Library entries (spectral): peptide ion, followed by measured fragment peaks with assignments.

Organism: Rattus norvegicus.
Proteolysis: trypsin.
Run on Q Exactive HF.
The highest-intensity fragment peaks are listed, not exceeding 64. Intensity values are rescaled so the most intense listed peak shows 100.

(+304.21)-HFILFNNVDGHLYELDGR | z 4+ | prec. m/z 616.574
110.0712;90 [imm(H)]
120.0807;100 [imm(F)]
136.0756;11 [imm(Y)]
175.1189;9 [y1]
207.6428;10
221.6402;15 [b1^2]
223.1553;8 [int. HL-CO]
230.1702;9
232.1404;32 [y2]
233.1647;9
251.1502;13 [int. HL]
305.2144;10 [cleaved tag]
371.2403;15
376.2517;7
414.2784;9 [a1]
440.2831;9
442.2732;69 [b1]
451.3199;36
460.2512;7 [y4]
489.3359;10
552.3677;62
558.3228;9
560.3730;10
561.3466;13 [a2]
589.2948;9 [y5]
589.3418;70 [b2]
634.3726;21
646.3843;10
657.3906;8
665.4518;45
674.4194;9
674.4306;19 [a3]
702.4258;35 [b3]
752.3575;38 [y6]
763.4158;30
784.4477;7
785.4502;18
801.4460;8
802.5102;42
815.5109;13 [b4]
865.4407;30 [y7]
876.4999;15
884.5187;7
885.5168;10
933.5212;78
972.6169;9
1002.4997;12 [y8]
1018.6108;11
1046.6053;53
1059.5225;23 [y9]
1076.6362;9
1174.5485;31 [y10]
1183.6642;32
1231.7532;26
1273.6174;10 [y11]
1296.7469;8
1387.6584;7 [y12]
1501.7010;8 [y13]
1607.9122;9
1674.9711;7
1687.9712;27
1691.9858;46
1830.1000;8
1848.1088;60
Match confidence: 0.99

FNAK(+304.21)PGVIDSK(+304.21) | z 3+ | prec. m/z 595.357
110.0712;4
120.0808;80 [imm(F)]
155.0815;52 [int. PG]
158.0924;3 [int. NA-CO]
172.1081;5
175.0867;2
185.1650;3
186.0875;2 [int. NA]
194.6475;4
217.0972;14
226.1550;12
230.1702;12
233.1802;2
234.1238;6 [a2]
245.0921;10 [b2-NH3]
254.1500;50 [int. PGV]
262.1187;60 [b2]
288.1344;6
304.2107;3
305.2145;70 [cleaved tag]
316.1297;3 [b3-NH3]
323.2253;3
333.1559;19 [b3]
339.2390;9
367.2337;7 [int. PGVI]
373.2231;2
387.2850;4
388.2880;100
405.3144;7
451.3199;24 [y1]
461.3043;20
476.3514;3 [int. AK(+304.21)-CO]
482.2610;8 [int. PGVID]
487.3197;4
504.3466;28 [int. AK(+304.21)]
532.3419;4
537.3489;3
538.3521;65 [y2]
573.3671;3
586.2998;2
587.3830;3 [int. K(+304.21)PG]
601.3633;5
618.3895;28 [int. NAK(+304.21)]
629.3586;2
635.3682;5 [y3-H2O]
646.3849;13
652.3770;3
653.3791;85 [y3]
658.4594;2
720.4366;3
737.4633;20 [a4]
748.4313;6 [b4-NH3]
757.4891;3
765.4580;49 [b4]
766.4629;75 [y4]
819.5058;8
833.5184;3
863.4852;4
865.5349;8 [y5]
922.5526;18 [y6]
1000.5887;3 [b7-H2O]
1019.6059;73 [y7]
1451.9082;6 [y8]
1522.9440;3 [y9]
Match confidence: 0.99

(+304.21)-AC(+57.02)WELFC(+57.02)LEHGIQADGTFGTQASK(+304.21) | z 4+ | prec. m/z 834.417
110.0713;14 [imm(H)]
120.0808;72 [imm(F)]
141.0659;6 [int. GT-H2O]
159.0764;7 [int. GT]
159.0916;6 [imm(W)]
230.1136;7 [int. TQ]
230.1702;7
269.1246;8
288.1343;6
305.2145;7 [cleaved tag]
376.2518;7 [b1]
388.2888;5
451.3202;42 [y1]
536.2827;11 [b2]
538.3524;100 [y2]
548.3724;6
591.3792;5 [y3-H2O]
609.3896;80 [y3]
719.4380;12 [y4-H2O]
720.4224;14 [y4-NH3]
722.3604;11 [b3]
737.4487;19 [y4]
838.4965;5 [y5]
851.4043;7 [b4]
877.5034;10 [y6-H2O]
895.5192;10 [y6]
955.5353;5
964.4890;29 [b5]
1101.6488;9
1111.5580;19 [b6]
1180.5779;5
1253.6326;6
1270.6565;16
1271.5854;8 [b7]
1383.7373;12
1384.6725;6 [b8]
1400.8080;10
1513.7145;16 [b9]
1622.7778;8 [a10]
1650.7739;26 [b10]
1707.7952;61 [b11]
1792.8842;18 [a12]
1820.8798;60 [b12]
1837.9039;6
1920.9427;9 [a13]
1948.9384;69 [b13]
2019.9756;36 [b14]
2037.0013;5
2116.9861;5 [b15-H2O]
2135.0032;52 [b15]
2192.0249;32 [b16]
2248.0530;20
2257.0464;10
2265.0781;13 [a17]
2275.0610;79 [b17-H2O]
2293.0730;36 [b17]
2394.1287;13
2412.1489;8 [a18]
2422.1301;9 [b18-H2O]
2440.1404;9 [b18]
2497.1619;11 [b19]
2551.1963;24
2580.1995;10 [b20-H2O]
2597.2163;7
Match confidence: 0.99